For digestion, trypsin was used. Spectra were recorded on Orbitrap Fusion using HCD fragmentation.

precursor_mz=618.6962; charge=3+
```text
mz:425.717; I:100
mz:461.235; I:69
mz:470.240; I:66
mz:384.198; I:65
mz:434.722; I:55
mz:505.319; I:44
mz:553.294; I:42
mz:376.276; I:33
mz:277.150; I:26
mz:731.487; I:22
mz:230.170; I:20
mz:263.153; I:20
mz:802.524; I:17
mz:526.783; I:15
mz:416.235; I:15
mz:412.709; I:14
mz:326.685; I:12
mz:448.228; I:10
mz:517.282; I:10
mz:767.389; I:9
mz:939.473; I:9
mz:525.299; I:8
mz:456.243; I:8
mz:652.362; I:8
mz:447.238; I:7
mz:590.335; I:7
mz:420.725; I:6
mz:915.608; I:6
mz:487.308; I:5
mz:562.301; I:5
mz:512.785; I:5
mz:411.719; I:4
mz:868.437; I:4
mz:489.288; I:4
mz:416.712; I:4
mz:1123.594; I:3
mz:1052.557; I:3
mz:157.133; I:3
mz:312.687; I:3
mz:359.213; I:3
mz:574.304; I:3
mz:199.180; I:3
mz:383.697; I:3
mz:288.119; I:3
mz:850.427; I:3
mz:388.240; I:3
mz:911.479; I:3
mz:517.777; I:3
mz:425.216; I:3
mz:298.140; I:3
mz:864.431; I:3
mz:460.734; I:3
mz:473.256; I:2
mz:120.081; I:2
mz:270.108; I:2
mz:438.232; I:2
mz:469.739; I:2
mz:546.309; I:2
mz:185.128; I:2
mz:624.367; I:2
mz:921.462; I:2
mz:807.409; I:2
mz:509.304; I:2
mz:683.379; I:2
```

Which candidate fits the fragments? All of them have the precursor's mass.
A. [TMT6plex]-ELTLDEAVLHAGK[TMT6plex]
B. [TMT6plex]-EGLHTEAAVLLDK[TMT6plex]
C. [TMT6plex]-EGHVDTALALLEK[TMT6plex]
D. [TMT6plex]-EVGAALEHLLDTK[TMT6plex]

[TMT6plex]-EGHVDTALALLEK[TMT6plex], choice C. Matched b and y ions per candidate: 2 for A, 3 for B, 21 for C and 2 for D.

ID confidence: firm
Peak annotations: 157.133 internal AL-CO, 185.128 internal AL, 230.170 intact tag, 270.108 internal DTA-H2O, 277.150 b3²⁺, 288.119 internal DTA, 326.685 b4²⁺, 359.213 b1, 376.276 y1, 384.198 b5²⁺, 388.240 a2, 416.235 b2, 425.717 b6-H2O²⁺, 434.722 b6²⁺, 461.235 b7-H2O²⁺, 470.240 b7²⁺, 487.308 y2-H2O, 505.319 y2, 517.777 b8-H2O²⁺, 525.299 a3, 526.783 b8²⁺, 553.294 b3, 562.301 b9²⁺, 624.367 a4, 652.362 b4, 731.487 y4, 767.389 b5, 802.524 y5, 850.427 b6-H2O, 868.437 b6, 911.479 a7, 915.608 y6, 921.462 b7-H2O, 939.473 b7, 1052.557 b8, 1123.594 b9